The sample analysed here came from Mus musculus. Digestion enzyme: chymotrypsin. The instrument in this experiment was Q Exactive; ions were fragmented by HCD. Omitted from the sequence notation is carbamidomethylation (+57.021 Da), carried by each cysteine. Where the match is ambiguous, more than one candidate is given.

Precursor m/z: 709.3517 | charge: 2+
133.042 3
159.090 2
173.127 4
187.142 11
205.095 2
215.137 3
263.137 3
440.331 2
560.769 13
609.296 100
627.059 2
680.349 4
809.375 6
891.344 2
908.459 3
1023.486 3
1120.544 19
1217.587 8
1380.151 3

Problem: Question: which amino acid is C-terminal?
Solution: Residue: phenylalanine (F).

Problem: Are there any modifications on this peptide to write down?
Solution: No, nothing to report.

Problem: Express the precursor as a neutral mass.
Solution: 1416.689 Da, from (m/z − 1.00728) × 2.

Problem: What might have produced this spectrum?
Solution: SLPPDVEFNRPF 0.99

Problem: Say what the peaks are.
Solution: 263.137 y2, 680.349 y5, 809.375 y6, 908.459 y7, 1023.486 y8, 1120.544 y9, 560.769 y9²⁺, 1217.587 y10, 609.296 y10²⁺, 173.127 a2

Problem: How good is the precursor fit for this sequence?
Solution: Error in ppm: -10.5 (calculated m/z 709.3592).

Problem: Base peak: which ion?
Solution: The peak at m/z 609.296 belongs to y10²⁺, i.e. the last 10 residues (PPDVEFNRPF), charge 2+.